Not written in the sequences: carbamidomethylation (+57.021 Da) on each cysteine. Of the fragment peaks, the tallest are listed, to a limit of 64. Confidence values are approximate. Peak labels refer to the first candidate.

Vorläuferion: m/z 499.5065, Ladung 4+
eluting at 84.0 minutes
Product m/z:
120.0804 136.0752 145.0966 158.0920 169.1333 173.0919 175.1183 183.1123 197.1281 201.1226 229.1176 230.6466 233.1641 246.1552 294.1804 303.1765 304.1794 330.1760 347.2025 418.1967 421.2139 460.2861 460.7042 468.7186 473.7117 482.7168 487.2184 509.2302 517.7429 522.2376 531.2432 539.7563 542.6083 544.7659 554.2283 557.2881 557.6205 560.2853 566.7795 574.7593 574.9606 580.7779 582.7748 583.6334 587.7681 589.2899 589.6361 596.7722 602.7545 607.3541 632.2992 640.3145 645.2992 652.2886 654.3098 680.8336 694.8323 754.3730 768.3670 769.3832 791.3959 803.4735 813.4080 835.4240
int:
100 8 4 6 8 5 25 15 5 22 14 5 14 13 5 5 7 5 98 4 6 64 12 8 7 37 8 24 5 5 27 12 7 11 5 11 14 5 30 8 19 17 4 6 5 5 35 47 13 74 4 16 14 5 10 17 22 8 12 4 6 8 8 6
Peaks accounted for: y1+ +R at 175.1183; y2+ +A at 246.1552; y3+ +T at 347.2025; y4+ +I at 460.2861; y4++ at 230.6466; y5+ +F at 607.3541; y5++ at 304.1794; y7+ +PV at 803.4735; y15++ at 835.4240; b2+ +LD at 229.1176; y1-NH3+ at 158.0920; y3-NH3+ at 330.1760; a2+ at 201.1226; int TA-CO at 145.0966; int PV-CO at 169.1333; int TA at 173.0919; int PV at 197.1281; int PPV at 294.1804; immonium F at 120.0804
Top candidate: LDPPVITSTTEPVFITAR with a calcium ion in place of two protons (+37.947 Da) (unlocalised) (confidence 90%)
Protein: Uncharacterized protein (NVIE_028080, A0A060HKP0) | Location: 51-68

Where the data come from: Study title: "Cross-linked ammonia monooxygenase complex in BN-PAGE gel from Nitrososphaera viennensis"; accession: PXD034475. Taxonomy: Nitrososphaera viennensis EN76. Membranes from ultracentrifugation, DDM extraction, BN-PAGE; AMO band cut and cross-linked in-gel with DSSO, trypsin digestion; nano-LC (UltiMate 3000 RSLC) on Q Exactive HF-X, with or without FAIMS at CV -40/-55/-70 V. Sample conditions: strain: EN76; material: membrane protein complex (ammonia monooxygenase band); treatment: DSSO cross-linking; medium: freshwater medium with ammonium chloride and pyruvate, continuous culture; extract: DDM membrane extract, BN-PAGE band 7. Digestion: trypsin. Method used for fragmentation: HCD.